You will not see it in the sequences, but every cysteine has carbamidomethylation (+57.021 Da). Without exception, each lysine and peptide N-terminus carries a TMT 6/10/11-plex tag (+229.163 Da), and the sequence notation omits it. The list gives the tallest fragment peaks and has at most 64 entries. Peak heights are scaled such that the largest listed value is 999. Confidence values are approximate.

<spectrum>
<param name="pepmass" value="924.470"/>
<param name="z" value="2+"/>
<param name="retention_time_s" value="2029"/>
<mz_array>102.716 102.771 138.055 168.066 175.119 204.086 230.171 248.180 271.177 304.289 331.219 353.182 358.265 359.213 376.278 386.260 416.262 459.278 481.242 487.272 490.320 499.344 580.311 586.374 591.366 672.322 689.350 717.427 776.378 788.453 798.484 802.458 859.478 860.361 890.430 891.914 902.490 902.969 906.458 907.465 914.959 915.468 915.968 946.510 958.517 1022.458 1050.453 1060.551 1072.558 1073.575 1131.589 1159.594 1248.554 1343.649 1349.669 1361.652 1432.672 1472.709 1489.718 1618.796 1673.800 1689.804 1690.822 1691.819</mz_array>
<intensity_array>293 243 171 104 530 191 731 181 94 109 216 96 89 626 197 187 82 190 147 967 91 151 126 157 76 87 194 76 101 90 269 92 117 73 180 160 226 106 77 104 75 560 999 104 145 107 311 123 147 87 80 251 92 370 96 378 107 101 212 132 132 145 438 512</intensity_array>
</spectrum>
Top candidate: EQW[Oxidation]SNCPTIAQIR, good
PTMs: oxidation on W3 | Formula: C76[13C]4H127N22[15N]O25S | Explained intensity: 53% | Cleavages seen: 9 of 12 | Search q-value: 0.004 | Neutral mass: 1846.925 Da | Order not fixed by the main ion series: P7-T8, I9-A10, Q11-I12
Annotation:
m/z 175.119: y1
m/z 230.171: cleaved tag
m/z 271.177: y2-17
m/z 331.219: a1
m/z 359.213: b1
m/z 416.262: y3
m/z 459.278: a2
m/z 487.272: b2
m/z 672.322: b3-17
m/z 689.350: b3
m/z 776.378: b4
m/z 798.484: y7
m/z 890.430: b5
m/z 915.468: prec-18(2+)
m/z 915.968: prec-18(2+) isotope
m/z 958.517: y8
m/z 1022.458: a6
m/z 1050.453: b6
m/z 1072.558: y9
m/z 1159.594: y10
m/z 1248.554: b8
m/z 1432.672: b10
m/z 1472.709: y12-17
m/z 1489.718: y12

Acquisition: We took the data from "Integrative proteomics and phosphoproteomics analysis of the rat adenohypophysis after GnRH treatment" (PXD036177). This sample is of Rattus norvegicus origin. Sample conditions: material: adenohypophysis; multiplexed conditions: negative control and GnRH (gonadorelin) treated. Enzyme: trypsin. Instrument: Q Exactive HF; fragmentation: HCD.